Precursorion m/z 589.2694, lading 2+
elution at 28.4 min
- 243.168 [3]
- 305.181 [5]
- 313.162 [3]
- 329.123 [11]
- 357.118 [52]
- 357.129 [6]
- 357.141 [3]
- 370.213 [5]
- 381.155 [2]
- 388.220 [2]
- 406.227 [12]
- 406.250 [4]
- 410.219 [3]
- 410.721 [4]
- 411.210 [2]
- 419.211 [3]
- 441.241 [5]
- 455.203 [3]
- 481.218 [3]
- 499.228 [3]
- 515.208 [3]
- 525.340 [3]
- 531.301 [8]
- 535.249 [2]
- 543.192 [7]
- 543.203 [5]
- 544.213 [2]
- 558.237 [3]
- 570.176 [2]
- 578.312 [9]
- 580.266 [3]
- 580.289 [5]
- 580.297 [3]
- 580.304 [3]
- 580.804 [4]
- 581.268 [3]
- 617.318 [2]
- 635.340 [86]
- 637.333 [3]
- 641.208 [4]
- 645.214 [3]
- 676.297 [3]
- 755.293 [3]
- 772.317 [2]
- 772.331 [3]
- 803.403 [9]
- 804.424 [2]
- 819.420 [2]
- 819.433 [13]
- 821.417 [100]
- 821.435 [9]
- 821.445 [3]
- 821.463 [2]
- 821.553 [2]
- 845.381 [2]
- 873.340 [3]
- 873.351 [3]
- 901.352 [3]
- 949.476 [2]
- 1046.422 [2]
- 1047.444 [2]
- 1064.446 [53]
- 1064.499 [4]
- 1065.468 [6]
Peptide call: IY[Phospho]WGTATTGK
Conf.: high, 99%
PTMs: phosphorylation on Y2
Chemical formula: C51H77N12O18P
Precursor mass error: +2.2 ppm
Matched intensity: 68%
Bonds covered: 6 of 9
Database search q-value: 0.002
Protein match: Tyrosine--tRNA ligase, cytoplasmic (YARS1, P54577)
Protein positions: 38-47
Measured neutral mass: 1176.524 Da
Residues whose order the peaks leave open: T5-A6, T8-K10
Ions assigned: y3 = 305.181; y4 = 406.227; y6 = 578.312; y7 = 635.340; y8 = 821.417; y8^2 = 411.210; y9 = 1064.446; b2 = 357.118; b3 = 543.203; b6 = 772.317; b7 = 873.351; y4-H2O = 388.220; y7-H2O = 617.318; y8-H2O = 803.403; y9-H2O = 1046.422; a2 = 329.123; a3 = 515.208; precursor-H2O^2 = 580.266

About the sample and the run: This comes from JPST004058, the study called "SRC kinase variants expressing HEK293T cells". Source species: Homo sapiens. Recorded for this sample: strain: HEK293T; material: cell lysate; extract: TiO2 phosphopeptide enrichment. Proteins were proteolysed with trypsin.